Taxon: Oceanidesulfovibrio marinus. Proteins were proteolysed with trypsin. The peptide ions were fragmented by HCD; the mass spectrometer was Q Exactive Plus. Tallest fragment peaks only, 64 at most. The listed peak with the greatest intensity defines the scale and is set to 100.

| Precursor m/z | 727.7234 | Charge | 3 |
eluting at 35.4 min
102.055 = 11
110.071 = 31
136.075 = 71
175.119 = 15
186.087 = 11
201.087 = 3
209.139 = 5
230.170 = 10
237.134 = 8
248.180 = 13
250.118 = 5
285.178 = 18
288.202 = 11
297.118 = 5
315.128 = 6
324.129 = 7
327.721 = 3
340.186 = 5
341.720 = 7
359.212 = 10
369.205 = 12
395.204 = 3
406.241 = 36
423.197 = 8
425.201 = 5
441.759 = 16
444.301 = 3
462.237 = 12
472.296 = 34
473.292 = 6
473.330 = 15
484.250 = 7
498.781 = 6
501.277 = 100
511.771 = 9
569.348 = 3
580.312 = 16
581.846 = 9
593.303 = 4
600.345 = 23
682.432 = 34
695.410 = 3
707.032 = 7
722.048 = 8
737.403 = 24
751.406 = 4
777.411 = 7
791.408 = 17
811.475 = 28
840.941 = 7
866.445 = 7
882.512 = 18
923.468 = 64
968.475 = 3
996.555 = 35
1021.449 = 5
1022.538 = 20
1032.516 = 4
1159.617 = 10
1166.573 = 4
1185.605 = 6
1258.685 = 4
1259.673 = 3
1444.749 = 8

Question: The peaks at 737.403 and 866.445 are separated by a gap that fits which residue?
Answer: A difference of 129.042 is observed; it matches glutamate (E), residue mass 129.043.

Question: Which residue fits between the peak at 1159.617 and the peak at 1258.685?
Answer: The interval measures 99.068 and matches valine (V), residue mass 99.068.

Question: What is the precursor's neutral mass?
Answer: 2180.148 Da [(m/z − 1.00728) × 3].

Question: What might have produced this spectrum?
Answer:
1) [TMT6plex]-ELPIEANYVGEHVPTQR - 0.99

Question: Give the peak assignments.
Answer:
m/z 501.277: y4
m/z 136.075: Imm-Y
m/z 923.468: y8
m/z 996.555: b7
m/z 472.296: b2
m/z 682.432: b4
m/z 110.071: Imm-H
m/z 811.475: b5
m/z 737.403: y6
m/z 600.345: y5
m/z 1022.538: y9
m/z 882.512: b6
m/z 791.408: b12++
m/z 175.119: y1
m/z 369.205: y6++
m/z 462.237: y8++
m/z 186.087: int(AN)
m/z 102.055: Imm-E
m/z 1159.617: b8
m/z 359.212: b1
m/z 230.170: cleaved tag
m/z 511.771: y9++
m/z 237.134: int(HV)
m/z 1444.749: b11
m/z 722.048: precursor-NH3+++
m/z 423.197: int(VGEH)
m/z 484.250: y4-NH3
m/z 324.129: int(GEH)
m/z 840.941: b13++
m/z 866.445: y7
m/z 1185.605: y10
m/z 315.128: int(EAN)
m/z 340.186: int(PIE)
m/z 209.139: int(HV-CO)
m/z 297.118: int(EAN-H2O)
m/z 593.303: y10++
m/z 1258.685: b9
m/z 444.301: a2
m/z 569.348: b3
m/z 201.087: int(EA)

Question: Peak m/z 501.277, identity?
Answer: Peak at m/z 501.277, assigned y4: the last 4 residues (PTQR), charge 1+.

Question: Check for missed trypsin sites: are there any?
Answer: Missed cleavages: none.

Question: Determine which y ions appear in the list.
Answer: y1, y4, y5, y6, y7, y8, y9 and y10.